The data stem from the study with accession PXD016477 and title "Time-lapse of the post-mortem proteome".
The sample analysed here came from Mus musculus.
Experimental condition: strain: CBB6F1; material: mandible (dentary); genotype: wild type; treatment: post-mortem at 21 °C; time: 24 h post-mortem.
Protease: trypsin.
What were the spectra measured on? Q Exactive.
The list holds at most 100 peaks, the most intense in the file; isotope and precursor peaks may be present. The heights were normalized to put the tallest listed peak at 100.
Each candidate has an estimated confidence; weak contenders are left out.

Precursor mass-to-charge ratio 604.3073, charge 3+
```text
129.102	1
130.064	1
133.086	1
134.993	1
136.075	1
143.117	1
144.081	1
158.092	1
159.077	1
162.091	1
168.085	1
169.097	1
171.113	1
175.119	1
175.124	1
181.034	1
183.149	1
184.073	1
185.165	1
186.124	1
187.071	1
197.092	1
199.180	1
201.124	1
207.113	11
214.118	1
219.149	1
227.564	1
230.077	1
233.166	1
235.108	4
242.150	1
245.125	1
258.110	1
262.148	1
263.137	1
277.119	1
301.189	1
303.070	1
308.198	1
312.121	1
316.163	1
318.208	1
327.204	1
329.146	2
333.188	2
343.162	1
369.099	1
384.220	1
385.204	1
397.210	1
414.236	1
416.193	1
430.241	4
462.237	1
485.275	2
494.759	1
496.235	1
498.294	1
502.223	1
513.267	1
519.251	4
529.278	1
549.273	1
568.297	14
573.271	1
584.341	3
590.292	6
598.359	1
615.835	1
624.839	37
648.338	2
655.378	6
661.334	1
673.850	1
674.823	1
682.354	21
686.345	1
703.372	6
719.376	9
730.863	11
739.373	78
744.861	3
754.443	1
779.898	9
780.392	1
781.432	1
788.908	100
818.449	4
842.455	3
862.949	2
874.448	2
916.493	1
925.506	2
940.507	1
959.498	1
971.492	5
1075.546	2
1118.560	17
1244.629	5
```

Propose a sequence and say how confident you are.
SFVNDIFERIAGEASR (high, 99%)

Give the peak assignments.
- 158.092: y1-NH3
- 159.077: int. AS
- 175.119: y1
- 186.124: int. VN-CO
- 187.071: int. GE
- 207.113: a2
- 214.118: int. VN
- 230.077: int. ND
- 235.108: b2
- 242.150: int. IAG
- 245.125: y2-NH3
- 258.110: int. AGE
- 262.148: y2
- 277.119: int. FE
- 316.163: b3-H2O
- 329.146: int. VND
- 333.188: y3
- 343.162: int. NDI
- 430.241: y8++
- 494.759: y9++
- 502.223: y5-NH3
- 519.251: y5
- 568.297: y10++
- 590.292: y6
- 615.835: y11-H2O++
- 624.839: y11++
- 682.354: y12++
- 686.345: y7-NH3
- 703.372: y7
- 730.863: b13-H2O++
- 739.373: y13++
- 779.898: y14-H2O++
- 788.908: y14++
- 842.455: y8-NH3
- 971.492: y9-NH3
- 1118.560: y10-NH3

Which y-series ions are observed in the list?
y1, y2, y3, y5, y6, y7, y8, y9, y10, y11, y12, y13 and y14.

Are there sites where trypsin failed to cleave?
1, namely after R9.